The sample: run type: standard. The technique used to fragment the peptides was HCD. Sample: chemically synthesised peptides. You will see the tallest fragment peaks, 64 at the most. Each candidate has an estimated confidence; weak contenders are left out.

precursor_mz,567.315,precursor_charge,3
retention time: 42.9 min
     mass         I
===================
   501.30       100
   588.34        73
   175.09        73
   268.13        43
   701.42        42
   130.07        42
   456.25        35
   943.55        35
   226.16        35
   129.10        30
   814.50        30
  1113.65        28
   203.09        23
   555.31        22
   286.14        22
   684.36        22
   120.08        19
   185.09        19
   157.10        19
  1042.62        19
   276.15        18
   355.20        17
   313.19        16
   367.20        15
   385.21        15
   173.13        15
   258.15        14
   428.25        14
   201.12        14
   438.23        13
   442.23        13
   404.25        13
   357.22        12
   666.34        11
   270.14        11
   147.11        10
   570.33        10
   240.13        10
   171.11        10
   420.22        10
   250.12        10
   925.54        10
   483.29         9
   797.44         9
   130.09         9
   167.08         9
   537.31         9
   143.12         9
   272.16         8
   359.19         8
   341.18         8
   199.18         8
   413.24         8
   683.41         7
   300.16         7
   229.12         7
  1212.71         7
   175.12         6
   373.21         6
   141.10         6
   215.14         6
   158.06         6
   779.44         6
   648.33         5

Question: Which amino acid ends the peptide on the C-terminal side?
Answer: Lysine, i.e. K.

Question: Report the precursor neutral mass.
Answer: 1698.923 Da, obtained as 3 × (m/z − 1.00728).

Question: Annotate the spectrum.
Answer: 147.11 is y(1); 276.15 is y(2); 404.25 is y(3); 501.30 is y(4); 588.34 is y(5); 701.42 is y(6); 814.50 is y(7); 943.55 is y(8); 1042.62 is y(9); 1113.65 is y(10); 1212.71 is y(11); 203.09 is b(2); 129.10 is y(1)-H2O; 130.09 is y(1)-NH3; 258.15 is y(2)-H2O; 130.07 is y(2)-NH3(2+); 483.29 is y(4)-H2O; 570.33 is y(5)-H2O; 683.41 is y(6)-H2O; 925.54 is y(8)-H2O; 175.09 is a(2); 143.12 is VA-CO internal; 157.10 is PS-CO internal; 167.08 is PS-H2O internal; 171.11 is VA internal; 173.13 is TV-CO internal; 185.09 is PS internal; 201.12 is TV internal; 226.16 is PK internal; 229.12 is VE internal; 268.13 is PST-H2O internal; 272.16 is TVA internal; 286.14 is PST internal; 300.16 is AVE internal; 313.19 is SPK internal; 355.20 is PKE internal; 359.19 is STVA internal; 385.21 is PSTV internal; 413.24 is AVEL internal; 442.23 is SPKE internal; 456.25 is PSTVA internal; 555.31 is PSTVAV internal

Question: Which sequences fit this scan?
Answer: MAPSTVAVELLSPKEK
How sure: 0.99

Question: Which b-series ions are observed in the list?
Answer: b2.